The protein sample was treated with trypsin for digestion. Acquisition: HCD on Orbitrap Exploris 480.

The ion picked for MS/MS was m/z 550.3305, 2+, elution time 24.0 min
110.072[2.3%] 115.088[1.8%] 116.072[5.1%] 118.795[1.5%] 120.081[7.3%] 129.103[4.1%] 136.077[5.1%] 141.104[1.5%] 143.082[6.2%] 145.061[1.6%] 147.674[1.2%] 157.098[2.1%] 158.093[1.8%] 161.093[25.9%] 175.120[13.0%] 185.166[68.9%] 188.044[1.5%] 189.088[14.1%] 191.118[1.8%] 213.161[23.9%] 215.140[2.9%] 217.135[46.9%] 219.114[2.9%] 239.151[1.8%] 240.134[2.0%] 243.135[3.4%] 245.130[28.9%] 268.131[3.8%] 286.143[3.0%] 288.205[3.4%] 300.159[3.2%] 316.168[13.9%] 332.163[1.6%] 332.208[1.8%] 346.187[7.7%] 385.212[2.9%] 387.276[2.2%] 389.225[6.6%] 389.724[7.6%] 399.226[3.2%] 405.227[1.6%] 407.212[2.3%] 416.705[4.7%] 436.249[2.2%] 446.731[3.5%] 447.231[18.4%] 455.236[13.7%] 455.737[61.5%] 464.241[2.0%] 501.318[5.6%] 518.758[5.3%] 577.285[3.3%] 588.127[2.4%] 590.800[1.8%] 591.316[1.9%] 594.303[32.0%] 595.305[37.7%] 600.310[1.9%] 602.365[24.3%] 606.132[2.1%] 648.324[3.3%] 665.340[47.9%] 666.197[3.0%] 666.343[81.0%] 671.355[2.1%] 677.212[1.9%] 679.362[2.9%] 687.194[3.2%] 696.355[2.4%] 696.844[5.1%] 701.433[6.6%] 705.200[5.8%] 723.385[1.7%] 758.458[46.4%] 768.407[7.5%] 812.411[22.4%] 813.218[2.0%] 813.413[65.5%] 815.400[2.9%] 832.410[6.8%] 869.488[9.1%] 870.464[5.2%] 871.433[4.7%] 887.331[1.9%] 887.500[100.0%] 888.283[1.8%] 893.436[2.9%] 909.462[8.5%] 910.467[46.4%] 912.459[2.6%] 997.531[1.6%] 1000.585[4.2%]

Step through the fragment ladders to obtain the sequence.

The neutral mass is 1098.646 Da for the 2+ precursor at m/z 550.3305.

y ladder, starting at 19.018 for water plus a proton, read from the C-terminus:
y1 175.120: +156.102 = R
y2 288.205: +113.085 = L/I
y3 387.276: +99.071 = V
y4 501.318: +114.042 = N
y5 602.365: +101.047 = T
y6 701.433: +99.068 = V
y7 758.458: +57.025 = G
y8 887.500: +129.042 = E
y9 1000.585: +113.085 = L/I
Step from the final y ion to the whole peptide (MH+): 99.07 = V

We read the b series from the N-terminus, starting from a proton (1.007):
b2 213.161: +212.154 = a gap that fits L/I + V (order open)
b(n) 399.226: +186.065 = a gap that fits W, or A + D, or E + G (order open)

Peptide match VIEGVTNVLR; calc. mass 1098.640 Da. Caveat: nothing in these steps tells L from I.

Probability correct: 99%
What each peak is: 887.500 is y_8, 185.166 is a_2, 758.458 is y_7, 602.365 is y_5, 213.161 is b_2, 175.120 is y_1, 869.488 is y_8-H2O, 701.433 is y_6, 501.318 is y_4, 1000.585 is y_9, 288.205 is y_2, 300.159 is int(IEG), 399.226 is b_4, 696.355 is b_7-NH3, 387.276 is y_3, 158.093 is y_1-NH3
Probably mixed in: TSPFAFTGNR, charge 2, m/z 549.28; its peaks: 189.088 is b_2, 286.143 is b_3, 346.187 is y_3, 447.231 is y_4, 594.303 is y_5, 665.340 is y_6, 812.411 is y_7, 909.462 is y_8